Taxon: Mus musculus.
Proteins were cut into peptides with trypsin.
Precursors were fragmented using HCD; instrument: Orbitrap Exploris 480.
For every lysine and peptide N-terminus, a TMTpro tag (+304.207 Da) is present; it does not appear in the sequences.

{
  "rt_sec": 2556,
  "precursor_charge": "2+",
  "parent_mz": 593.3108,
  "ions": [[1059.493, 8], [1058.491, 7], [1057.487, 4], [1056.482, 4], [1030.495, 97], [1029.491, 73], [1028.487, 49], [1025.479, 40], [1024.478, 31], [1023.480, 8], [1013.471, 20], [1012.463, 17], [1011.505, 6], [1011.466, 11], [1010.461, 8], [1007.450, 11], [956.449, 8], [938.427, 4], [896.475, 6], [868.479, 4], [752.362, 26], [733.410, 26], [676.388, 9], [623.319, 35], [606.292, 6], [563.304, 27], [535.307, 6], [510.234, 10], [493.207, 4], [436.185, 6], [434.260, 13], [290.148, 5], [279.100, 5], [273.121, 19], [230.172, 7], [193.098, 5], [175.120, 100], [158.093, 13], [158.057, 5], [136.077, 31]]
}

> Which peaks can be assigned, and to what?
175.12 -> y1 +R; 290.15 -> y2 +D; 510.23 -> y4 +GY; 623.32 -> y5 +L; 752.36 -> y6 +E; 434.26 -> b1 +E; 563.30 -> b2 +E; 676.39 -> b3 +L; 733.41 -> b4 +G; 896.48 -> b5 +Y; 1011.51 -> b6 +D; 158.09 -> y1-NH3; 273.12 -> y2-NH3; 436.19 -> y3-NH3; 493.21 -> y4-NH3; 606.29 -> y5-NH3; 535.31 -> a2; 868.48 -> a5; 279.10 -> int(YD); 136.08 -> immonium Y

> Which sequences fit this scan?
1. EELGYDR (prob. 99%)

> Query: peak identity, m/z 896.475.
The ion b5 accounts for m/z 896.475: the first 5 residues (EELGY), charge 1+.